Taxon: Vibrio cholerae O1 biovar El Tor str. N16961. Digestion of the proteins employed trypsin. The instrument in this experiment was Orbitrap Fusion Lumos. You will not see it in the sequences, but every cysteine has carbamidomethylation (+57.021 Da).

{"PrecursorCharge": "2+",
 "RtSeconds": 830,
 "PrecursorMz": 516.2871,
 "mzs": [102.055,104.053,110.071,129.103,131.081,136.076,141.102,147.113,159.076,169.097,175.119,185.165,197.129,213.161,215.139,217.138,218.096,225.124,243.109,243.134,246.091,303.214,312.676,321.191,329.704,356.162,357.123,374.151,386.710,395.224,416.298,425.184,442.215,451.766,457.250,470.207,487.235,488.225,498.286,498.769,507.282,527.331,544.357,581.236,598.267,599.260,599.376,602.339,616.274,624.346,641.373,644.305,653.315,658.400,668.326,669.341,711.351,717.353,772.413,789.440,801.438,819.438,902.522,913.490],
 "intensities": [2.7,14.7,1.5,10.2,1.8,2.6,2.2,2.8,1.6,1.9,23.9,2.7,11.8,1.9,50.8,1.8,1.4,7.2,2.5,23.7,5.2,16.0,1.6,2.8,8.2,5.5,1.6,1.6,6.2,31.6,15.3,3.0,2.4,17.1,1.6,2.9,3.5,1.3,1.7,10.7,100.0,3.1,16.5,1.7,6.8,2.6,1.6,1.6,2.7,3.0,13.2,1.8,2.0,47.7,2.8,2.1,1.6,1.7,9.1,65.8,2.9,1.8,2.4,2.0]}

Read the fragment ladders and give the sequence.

Precursor: m/z 516.2871; charge: 2+; neutral mass: 1030.560 Da.

y series from the C-terminal end, starting value H2O + H+ (19.018):
y1 175.119: +156.101 = R
y2 303.214: +128.095 = K
y3 416.298: +113.084 = L/I
y4 544.357: +128.059 = Q
y5 658.400: +114.043 = N
y6 789.440: +131.040 = M
y7 902.522: +113.082 = L/I
Gap from the last y ion to MH+: 129.04 = E

b-ion ladder, read starting at the N-terminus, from a single proton (1.007):
b2 243.134: +242.127 = perhaps E + L/I, or K + N (order unknown)
b 616.274: +373.140 = a gap that this step does not resolve
What is left from the last b ion to MH+ less water: 397.28 = a gap that this step does not resolve

The match is the peptide ELMNQIKR. Its calculated mass is 1030.559 Da. The steps do not tell L from I, so the letters chosen there are not shown by the ladders.

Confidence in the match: firm, 99%
Explained peaks: y(1) at 175.119; y(2) at 303.214; y(3) at 416.298; y(4) at 544.357; y(5) at 658.400; y(5)^2 at 329.704; y(6) at 789.440; y(6)^2 at 395.224; y(7) at 902.522; y(7)^2 at 451.766; b(2) at 243.134; b(5) at 616.274; y(4)-17 at 527.331; y(5)-17 at 641.373; y(5)-17^2 at 321.191; y(6)-17 at 772.413; y(6)-17^2 at 386.710; b(2)-18 at 225.124; b(3)-18 at 356.162; b(4)-18 at 470.207; b(5)-18 at 598.267; b(6)-18 at 711.351; a(1) at 102.055; a(2) at 215.139; prec-18^2 at 507.282; MN-28 internal at 218.096; NQ internal at 243.109; MN internal at 246.091; MNQ internal at 374.151; LMNQ internal at 487.235; imm M at 104.053